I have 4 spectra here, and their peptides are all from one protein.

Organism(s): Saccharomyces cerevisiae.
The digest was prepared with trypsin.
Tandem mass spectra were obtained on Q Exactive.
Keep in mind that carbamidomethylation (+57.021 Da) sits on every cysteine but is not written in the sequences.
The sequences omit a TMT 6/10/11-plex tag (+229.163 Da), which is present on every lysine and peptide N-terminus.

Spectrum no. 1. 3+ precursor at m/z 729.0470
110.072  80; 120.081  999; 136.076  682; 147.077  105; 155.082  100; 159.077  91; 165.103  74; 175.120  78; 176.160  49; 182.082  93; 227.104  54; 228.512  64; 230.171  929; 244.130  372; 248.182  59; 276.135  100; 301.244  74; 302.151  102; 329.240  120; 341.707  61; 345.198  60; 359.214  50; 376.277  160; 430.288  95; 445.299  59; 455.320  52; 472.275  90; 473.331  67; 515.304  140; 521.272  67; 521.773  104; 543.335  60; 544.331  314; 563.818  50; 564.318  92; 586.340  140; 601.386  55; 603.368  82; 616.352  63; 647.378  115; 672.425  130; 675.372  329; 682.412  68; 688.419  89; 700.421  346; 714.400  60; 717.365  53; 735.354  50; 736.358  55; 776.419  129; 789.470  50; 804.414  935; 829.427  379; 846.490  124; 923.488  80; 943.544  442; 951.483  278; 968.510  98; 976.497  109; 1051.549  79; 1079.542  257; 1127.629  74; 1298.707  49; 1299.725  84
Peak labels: immonium F (120.08), immonium Y (136.08), y1 (147.08), int(PG) (155.08), int(GT) (159.08), y2-NH3 (227.10), whole tag (230.17), y2 (244.13), int(FQ) (276.14), a1 (301.24), b1 (329.24), b2 (430.29), int(SK) (445.30), int(KP) (455.32), y7++ (472.28), b3 (544.33), y3 (601.39), int(GTSK) (603.37), a4 (647.38), b4 (675.37), y4 (688.42), int(PGTSK) (700.42), a5 (776.42), y5 (789.47), b5 (804.41), y6 (846.49), a6 (923.49), y7 (943.54), b6 (951.48), a7 (1051.55), b7 (1079.54)
Assignment: VTNMEFQYPGTSKPQ
Assignment confidence: 99%

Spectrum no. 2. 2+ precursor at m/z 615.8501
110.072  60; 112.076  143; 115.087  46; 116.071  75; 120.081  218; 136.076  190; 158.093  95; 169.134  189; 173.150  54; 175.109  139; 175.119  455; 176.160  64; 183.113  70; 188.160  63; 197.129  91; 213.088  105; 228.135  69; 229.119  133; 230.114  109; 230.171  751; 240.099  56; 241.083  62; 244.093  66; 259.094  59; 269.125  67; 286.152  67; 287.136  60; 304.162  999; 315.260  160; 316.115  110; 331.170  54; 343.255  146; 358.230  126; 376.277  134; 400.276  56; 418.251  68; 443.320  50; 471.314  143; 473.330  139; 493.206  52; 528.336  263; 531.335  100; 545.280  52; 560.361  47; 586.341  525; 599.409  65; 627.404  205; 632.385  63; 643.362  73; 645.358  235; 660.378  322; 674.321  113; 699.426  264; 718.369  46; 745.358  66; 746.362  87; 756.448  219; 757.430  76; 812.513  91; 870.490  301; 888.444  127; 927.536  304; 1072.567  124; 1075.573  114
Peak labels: y1-NH3 (158.09), y1 (175.12), whole tag (230.17), int(GAD) (244.09), y2-H2O (286.15), y2-NH3 (287.14), y2 (304.16), a1 (315.26), b1 (343.26), b2 (400.28), a3 (443.32), b3 (471.31), b4 (586.34), y5 (645.36), b5 (699.43), b6 (812.51), y8 (888.44), b7 (927.54)
Assignment: IGADLIDER
Assignment confidence: 99%

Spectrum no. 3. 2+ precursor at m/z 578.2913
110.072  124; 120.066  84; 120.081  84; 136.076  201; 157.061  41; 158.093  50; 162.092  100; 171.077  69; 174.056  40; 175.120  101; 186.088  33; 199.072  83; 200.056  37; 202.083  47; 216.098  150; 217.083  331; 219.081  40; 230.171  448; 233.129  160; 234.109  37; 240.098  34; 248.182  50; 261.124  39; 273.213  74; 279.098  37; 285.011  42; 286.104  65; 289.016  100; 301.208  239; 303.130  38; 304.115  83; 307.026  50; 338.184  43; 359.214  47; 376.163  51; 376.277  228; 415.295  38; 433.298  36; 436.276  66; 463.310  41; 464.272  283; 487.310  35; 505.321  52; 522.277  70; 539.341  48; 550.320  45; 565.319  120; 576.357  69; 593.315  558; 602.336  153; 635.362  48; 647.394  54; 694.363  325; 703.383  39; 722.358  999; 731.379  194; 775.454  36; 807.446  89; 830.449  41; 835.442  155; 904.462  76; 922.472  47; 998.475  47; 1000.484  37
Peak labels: y1 (120.07), immonium Y (136.08), int(SN) (202.08), y2-H2O (216.10), y2-NH3 (217.08), whole tag (230.17), y2 (234.11), a1 (273.21), b1 (301.21), y3-H2O (303.13), y3-NH3 (304.12), a2 (436.28), b2 (464.27), a3 (565.32), b3 (593.32), a4 (694.36), b4 (722.36), a5 (807.45), b5 (835.44), b6-H2O (904.46), b6 (922.47)
Assignment: AYEELSNT
Assignment confidence: 99%

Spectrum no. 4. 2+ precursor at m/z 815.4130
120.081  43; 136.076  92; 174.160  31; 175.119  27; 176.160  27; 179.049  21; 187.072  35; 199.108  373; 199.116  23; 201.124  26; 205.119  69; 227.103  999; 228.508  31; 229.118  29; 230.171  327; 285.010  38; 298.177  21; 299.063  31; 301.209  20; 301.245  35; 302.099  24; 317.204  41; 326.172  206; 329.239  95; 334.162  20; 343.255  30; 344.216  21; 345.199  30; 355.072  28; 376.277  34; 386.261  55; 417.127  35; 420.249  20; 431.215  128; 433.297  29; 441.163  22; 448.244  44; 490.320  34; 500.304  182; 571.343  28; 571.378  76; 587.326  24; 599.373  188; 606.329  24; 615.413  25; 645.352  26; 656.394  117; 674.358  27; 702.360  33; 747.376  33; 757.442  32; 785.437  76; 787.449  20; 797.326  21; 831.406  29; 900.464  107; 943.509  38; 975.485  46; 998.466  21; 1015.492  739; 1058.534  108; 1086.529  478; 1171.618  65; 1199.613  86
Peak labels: int(GE) (187.07), int(PE-CO) (199.11), int(EV-CO) (201.12), y2 (205.12), int(PE) (227.10), int(EV) (229.12), whole tag (230.17), a1 (301.25), int(GED) (302.10), int(PEV) (326.17), b1 (329.24), y3 (334.16), b2 (386.26), int(GEDD) (417.13), y4 (431.22), b3 (500.30), a4 (571.38), b4 (599.37), b5 (656.39), a6 (757.44), b6 (785.44), b7 (900.46), b8-NH3 (998.47), b8 (1015.49), a9 (1058.53), b9 (1086.53), a10 (1171.62), b10 (1199.61)
Assignment: VGNVGEDDAIPEVS
Assignment confidence: 99%

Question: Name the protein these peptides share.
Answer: Elongation factor 3A (YEF3, P16521).

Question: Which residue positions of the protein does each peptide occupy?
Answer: VGNVGEDDAIPEVS (320-333), IGADLIDER (368-376), AYEELSNT (637-644), VTNMEFQYPGTSKPQ (669-683).

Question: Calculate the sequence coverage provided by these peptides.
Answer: In residues: 46 of 1044, or 4%.